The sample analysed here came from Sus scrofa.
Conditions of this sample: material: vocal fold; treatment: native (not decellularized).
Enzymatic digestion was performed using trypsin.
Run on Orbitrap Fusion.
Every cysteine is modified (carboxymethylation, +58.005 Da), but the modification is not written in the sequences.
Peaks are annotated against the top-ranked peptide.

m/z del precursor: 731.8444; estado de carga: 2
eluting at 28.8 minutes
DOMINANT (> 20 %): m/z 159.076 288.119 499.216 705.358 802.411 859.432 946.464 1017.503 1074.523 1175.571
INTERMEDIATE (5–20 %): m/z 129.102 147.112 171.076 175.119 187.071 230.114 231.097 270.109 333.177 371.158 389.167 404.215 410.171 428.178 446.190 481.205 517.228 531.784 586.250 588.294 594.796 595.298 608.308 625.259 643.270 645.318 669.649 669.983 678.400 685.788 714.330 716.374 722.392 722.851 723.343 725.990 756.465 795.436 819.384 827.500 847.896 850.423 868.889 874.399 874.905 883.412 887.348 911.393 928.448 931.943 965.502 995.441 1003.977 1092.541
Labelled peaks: 946.464 = y10, 802.411 = y8, 859.432 = y9, 1074.523 = y12, 1017.503 = y11, 288.119 = b3, 1175.571 = y13, 705.358 = y7, 159.076 = b2, 499.216 = b6-H2O, 404.215 = y4, 333.177 = y3, 643.270 = b8-H2O, 389.167 = b4, 371.158 = b4-H2O, 517.228 = b6, 270.109 = b3-H2O, 608.308 = y6, 147.112 = y1, 187.071 = GE internal, 428.178 = b5-H2O, 588.294 = y13^2, 586.250 = b7-H2O, 446.190 = b5, 928.448 = y10-H2O, 129.102 = y1-H2O, 230.114 = TGA internal, 231.097 = ET internal
Leading candidate: TGETGASGPPGFAGEK, 99%
Mods: none
Elemental formula: C62H95N17O24
Monoisotopic mass: 1461.6736 Da
Explained intensity: 67%
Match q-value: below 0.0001
Protein: Collagen type I alpha 2 chain (COL1A2, A0A8W4FM91)
Position in protein: 833-848